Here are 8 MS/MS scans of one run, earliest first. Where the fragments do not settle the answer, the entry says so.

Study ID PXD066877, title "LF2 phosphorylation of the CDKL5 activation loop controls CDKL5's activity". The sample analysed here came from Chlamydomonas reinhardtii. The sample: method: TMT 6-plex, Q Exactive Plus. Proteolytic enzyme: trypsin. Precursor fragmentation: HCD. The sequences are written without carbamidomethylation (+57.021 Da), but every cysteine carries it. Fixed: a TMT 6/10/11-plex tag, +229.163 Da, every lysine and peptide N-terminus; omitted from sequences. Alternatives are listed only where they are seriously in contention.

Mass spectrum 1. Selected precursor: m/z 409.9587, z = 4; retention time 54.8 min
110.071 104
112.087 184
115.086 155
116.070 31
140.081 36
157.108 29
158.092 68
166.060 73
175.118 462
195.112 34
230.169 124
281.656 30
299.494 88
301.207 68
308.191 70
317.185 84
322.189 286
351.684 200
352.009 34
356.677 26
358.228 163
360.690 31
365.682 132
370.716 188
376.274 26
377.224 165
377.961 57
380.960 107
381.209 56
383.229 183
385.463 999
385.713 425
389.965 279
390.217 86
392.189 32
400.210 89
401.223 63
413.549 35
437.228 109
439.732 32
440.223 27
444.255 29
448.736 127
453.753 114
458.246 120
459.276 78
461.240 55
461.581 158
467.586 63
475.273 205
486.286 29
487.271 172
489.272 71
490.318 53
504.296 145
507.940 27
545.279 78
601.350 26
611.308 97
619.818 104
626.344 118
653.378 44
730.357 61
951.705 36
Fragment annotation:
| m/z | ion |
|---|---|
| 112.09 | imm R-NH3 |
| 157.11 | y1-H2O+ |
| 158.09 | y1-NH3+ |
| 175.12 | y1+ |
| 195.11 | PP internal |
| 230.17 | cleaved tag |
| 281.66 | y5++ |
| 301.21 | b1+ |
| 322.19 | b4++ |
| 351.68 | y7-H3PO4++ |
| 358.23 | b2+ |
| 370.72 | b5++ |
| 385.46 | parent-H3PO4++++ |
| 385.71 | parent-H3PO4++++ M+1 |
| 400.21 | y8-H3PO4++ |
| 401.22 | y3-NH3+ |
| 440.22 | GERP internal |
| 448.74 | y9-H3PO4++ |
| 453.75 | b7-H3PO4++ |
| 458.25 | y4-NH3+ |
| 459.28 | a3+ |
| 475.27 | y4+ |
| 487.27 | b3+ |
| 489.27 | b8-H3PO4++ |
| 545.28 | y5-NH3+ |
| 619.82 | y12-H3PO4++ |
| 626.34 | b4-NH3+ |
What it could be:
  AGERPPS(ph)ASGSRR (very high)
Order not fixed by the main ion series: P6-A8, G10-R12

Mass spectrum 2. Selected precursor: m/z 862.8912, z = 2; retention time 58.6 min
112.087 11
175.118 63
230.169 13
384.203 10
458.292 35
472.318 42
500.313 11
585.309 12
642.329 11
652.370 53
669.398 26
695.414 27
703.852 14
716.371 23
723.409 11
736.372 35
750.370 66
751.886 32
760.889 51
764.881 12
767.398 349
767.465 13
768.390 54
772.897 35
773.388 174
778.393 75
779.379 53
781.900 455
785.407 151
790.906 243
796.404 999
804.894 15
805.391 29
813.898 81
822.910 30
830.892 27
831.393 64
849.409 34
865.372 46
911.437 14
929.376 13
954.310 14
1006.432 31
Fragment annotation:
| m/z | ion |
|---|---|
| 112.09 | imm R-NH3 |
| 175.12 | y1+ |
| 230.17 | cleaved tag |
| 472.32 | a3+ |
| 500.31 | b3+ |
| 585.31 | y7+ |
| 642.33 | y8+ |
| 716.37 | b5-H3PO4+ |
| 779.38 | y10-NH3+ |
| 796.40 | y10+ |
| 813.90 | parent-H3PO4++ |
| 830.89 | parent-CH4SO++ |
| 831.39 | b6-H3PO4+ |
| 865.37 | b6-CH4SO+ |
| 911.44 | y11+ |
| 929.38 | b6+ |
What it could be:
  GGRM(ox)S(ph)DPGGPAGGGAR (high)
Order not fixed by the main ion series: G1-R3, M4-S5, P7-G8, P10-A15

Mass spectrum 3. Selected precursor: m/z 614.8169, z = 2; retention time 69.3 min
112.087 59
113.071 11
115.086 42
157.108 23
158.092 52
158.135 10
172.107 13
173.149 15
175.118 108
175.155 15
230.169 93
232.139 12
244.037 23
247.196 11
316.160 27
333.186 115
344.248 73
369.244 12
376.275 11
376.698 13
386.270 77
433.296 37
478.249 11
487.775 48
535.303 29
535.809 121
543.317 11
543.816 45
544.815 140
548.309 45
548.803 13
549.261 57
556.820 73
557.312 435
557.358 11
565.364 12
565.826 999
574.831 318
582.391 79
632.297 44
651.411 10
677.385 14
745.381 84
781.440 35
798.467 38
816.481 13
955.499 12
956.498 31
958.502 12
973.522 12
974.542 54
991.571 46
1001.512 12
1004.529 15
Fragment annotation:
| m/z | ion |
|---|---|
| 112.09 | imm R-NH3 |
| 157.11 | y1-H2O+ |
| 158.09 | y1-NH3+ |
| 175.12 | y1+ |
| 230.17 | cleaved tag |
| 232.14 | y2+ |
| 316.16 | y3-NH3+ |
| 333.19 | y3+ |
| 386.27 | b1+ |
| 549.26 | y5+ |
| 565.83 | parent-H3PO4++ |
| 582.39 | b3-H3PO4+ |
| 632.30 | y6-H3PO4+ |
| 745.38 | y7-H3PO4+ |
| 798.47 | b5-H3PO4+ |
What it could be:
  RLT(ph)SETGR (very high)
Order not fixed by the main ion series: L2-T3, S4-E5

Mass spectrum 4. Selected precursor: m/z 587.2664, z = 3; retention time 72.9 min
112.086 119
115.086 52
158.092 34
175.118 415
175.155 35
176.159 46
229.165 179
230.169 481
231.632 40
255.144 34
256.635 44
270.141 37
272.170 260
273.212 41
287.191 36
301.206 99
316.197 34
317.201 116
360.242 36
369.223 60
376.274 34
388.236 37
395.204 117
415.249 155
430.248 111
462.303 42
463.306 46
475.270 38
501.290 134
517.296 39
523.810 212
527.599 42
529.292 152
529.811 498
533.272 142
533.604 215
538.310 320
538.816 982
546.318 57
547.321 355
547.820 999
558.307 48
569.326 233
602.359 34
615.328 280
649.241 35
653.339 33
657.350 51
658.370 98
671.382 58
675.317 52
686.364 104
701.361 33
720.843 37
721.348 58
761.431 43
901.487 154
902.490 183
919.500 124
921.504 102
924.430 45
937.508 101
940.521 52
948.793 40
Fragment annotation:
| m/z | ion |
|---|---|
| 112.09 | imm R-NH3 |
| 158.09 | y1-NH3+ |
| 175.12 | y1+ |
| 230.17 | cleaved tag |
| 231.63 | y3++ |
| 273.21 | a1+ |
| 301.21 | b1+ |
| 395.20 | y6++ |
| 415.25 | b2+ |
| 529.29 | b3+ |
| 657.35 | b4+ |
| 675.32 | y5-NH3+ |
What it could be:
  ANNQM(ox)S(ph)PTEMRR (high)
Order not fixed by the main ion series: M5-S6, P7-E9, M10-R11

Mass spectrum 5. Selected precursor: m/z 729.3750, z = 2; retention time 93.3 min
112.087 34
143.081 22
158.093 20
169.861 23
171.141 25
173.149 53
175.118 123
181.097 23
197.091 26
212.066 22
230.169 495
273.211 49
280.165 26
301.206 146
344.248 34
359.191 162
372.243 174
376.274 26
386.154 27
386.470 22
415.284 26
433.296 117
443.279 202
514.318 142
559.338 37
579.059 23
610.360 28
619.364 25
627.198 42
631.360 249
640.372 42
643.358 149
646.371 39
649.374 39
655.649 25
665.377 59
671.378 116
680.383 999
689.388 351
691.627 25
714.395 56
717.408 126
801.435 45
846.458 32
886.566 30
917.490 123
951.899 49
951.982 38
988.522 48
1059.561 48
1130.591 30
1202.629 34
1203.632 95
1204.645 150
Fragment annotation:
| m/z | ion |
|---|---|
| 143.08 | AA internal |
| 230.17 | cleaved tag |
| 273.21 | a1+ |
| 301.21 | b1+ |
| 344.25 | a2+ |
| 372.24 | b2+ |
| 376.27 | y1+ |
| 415.28 | a3+ |
| 433.30 | y2+ |
| 443.28 | b3+ |
| 514.32 | b4+ |
| 559.34 | y4-H3PO4+ |
| 643.36 | b5+ |
| 646.37 | y5-H3PO4+ |
| 680.38 | parent-H3PO4++ |
| 714.40 | b6+ |
| 717.41 | y6-H3PO4+ |
| 801.44 | b7+ |
| 917.49 | y8-H3PO4+ |
| 988.52 | y9-H3PO4+ |
| 1059.56 | y10-H3PO4+ |
What it could be:
  AAAAEASGS(ph)GK (high)
Order not fixed by the main ion series: G8-S9

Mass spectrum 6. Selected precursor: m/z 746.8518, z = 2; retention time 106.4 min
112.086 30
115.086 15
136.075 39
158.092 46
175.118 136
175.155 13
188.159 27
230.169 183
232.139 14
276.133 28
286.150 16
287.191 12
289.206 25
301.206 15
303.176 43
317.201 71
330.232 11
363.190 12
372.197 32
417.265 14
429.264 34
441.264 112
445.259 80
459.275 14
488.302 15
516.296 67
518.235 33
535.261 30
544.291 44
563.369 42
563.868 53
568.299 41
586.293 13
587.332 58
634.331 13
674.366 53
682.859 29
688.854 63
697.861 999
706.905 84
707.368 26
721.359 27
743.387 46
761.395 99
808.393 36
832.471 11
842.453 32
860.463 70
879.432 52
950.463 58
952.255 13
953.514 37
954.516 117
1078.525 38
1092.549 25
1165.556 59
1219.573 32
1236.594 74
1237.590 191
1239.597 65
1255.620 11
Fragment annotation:
| m/z | ion |
|---|---|
| 112.09 | imm R-NH3 |
| 136.08 | imm Y |
| 158.09 | y1-NH3+ |
| 175.12 | y1+ |
| 230.17 | cleaved tag |
| 232.14 | y2+ |
| 286.15 | y3-NH3+ |
| 289.21 | a1+ |
| 303.18 | y3+ |
| 317.20 | b1+ |
| 372.20 | y4-H3PO4+ |
| 417.27 | a2+ |
| 445.26 | b2+ |
| 488.30 | a3+ |
| 516.30 | b3+ |
| 535.26 | y5-H3PO4+ |
| 587.33 | b4+ |
| 634.33 | y6-H3PO4+ |
| 674.37 | b5+ |
| 697.86 | parent-H3PO4++ |
| 721.36 | y7-H3PO4+ |
| 743.39 | b6-H2O+ |
| 761.40 | b6+ |
| 808.39 | y8-H3PO4+ |
| 832.47 | a7+ |
| 842.45 | b7-H2O+ |
| 860.46 | b7+ |
| 879.43 | y9-H3PO4+ |
| 950.46 | y10-H3PO4+ |
| 1078.53 | y11-H3PO4+ |
| 1092.55 | b9-H3PO4+ |
What it could be:
  SQAASSVYS(ph)AGR (very high)
Order not fixed by the main ion series: Y8-S9

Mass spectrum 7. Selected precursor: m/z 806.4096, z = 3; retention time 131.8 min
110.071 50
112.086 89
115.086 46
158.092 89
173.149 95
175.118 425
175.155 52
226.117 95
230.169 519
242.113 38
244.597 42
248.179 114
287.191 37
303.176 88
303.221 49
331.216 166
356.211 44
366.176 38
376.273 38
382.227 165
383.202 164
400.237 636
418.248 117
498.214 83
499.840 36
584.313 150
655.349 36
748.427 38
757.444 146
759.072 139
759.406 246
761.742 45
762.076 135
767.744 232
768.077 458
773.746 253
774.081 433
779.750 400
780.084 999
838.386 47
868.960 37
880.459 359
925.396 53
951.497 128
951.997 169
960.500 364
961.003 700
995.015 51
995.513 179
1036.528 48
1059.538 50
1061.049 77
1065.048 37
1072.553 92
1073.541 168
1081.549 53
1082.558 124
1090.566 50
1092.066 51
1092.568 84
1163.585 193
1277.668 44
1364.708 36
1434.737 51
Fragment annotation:
| m/z | ion |
|---|---|
| 112.09 | imm R-NH3 |
| 158.09 | y1-NH3+ |
| 175.12 | y1+ |
| 230.17 | cleaved tag |
| 242.11 | PSG internal |
| 303.18 | y2+ |
| 303.22 | a1+ |
| 331.22 | b1+ |
| 383.20 | y3-NH3+ |
| 400.24 | b2-H3PO4+ |
| 498.21 | b2+ |
| 584.31 | y5+ |
| 655.35 | y6+ |
| 773.75 | parent-H3PO4+++ |
| 774.08 | parent-H3PO4+++ M+1 |
| 838.39 | b6+ |
| 880.46 | y8+ |
| 951.50 | y19-H2O++ |
| 952.00 | y19-H2O++ M+1 |
| 960.50 | y19++ |
| 961.00 | y19++ M+1 |
| 995.02 | y20-H3PO4++ |
| 1163.59 | y11-NH3+ |
| 1434.74 | y14-NH3+ |
What it could be:
  TS(ph)PSGVQASIGSRPQAPSPQR (moderate)
  TSPS(ph)GVQASIGSRPQAPSPQR (very low)

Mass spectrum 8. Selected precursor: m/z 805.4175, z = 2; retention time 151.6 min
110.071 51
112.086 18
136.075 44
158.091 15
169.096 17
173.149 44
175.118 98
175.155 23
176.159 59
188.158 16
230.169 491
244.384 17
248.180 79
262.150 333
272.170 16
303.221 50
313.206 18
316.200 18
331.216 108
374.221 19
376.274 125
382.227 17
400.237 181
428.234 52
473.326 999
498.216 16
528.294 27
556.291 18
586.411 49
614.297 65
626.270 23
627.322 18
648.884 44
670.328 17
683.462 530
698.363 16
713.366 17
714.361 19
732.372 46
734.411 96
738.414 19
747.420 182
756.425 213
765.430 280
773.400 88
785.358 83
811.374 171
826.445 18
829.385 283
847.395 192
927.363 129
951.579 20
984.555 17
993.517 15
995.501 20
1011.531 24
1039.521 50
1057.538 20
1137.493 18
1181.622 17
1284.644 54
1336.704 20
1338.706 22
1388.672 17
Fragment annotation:
| m/z | ion |
|---|---|
| 230.17 | cleaved tag |
| 303.22 | a1+ |
| 331.22 | b1+ |
| 376.27 | y1+ |
| 400.24 | b2-H3PO4+ |
| 473.33 | y2+ |
| 498.22 | b2+ |
| 528.29 | y8++ |
| 586.41 | y3+ |
| 626.27 | b4+ |
| 683.46 | y4+ |
| 714.36 | b6-H3PO4+ |
| 756.43 | parent-H3PO4++ |
| 829.39 | b7-H3PO4+ |
| 927.36 | b7+ |
| 984.56 | y7+ |
| 1039.52 | b9-H3PO4+ |
| 1137.49 | b9+ |
| 1181.62 | y10-H3PO4+ |
What it could be:
  TS(ph)GAGEDPLPK (very high)
Order not fixed by the main ion series: G5-D7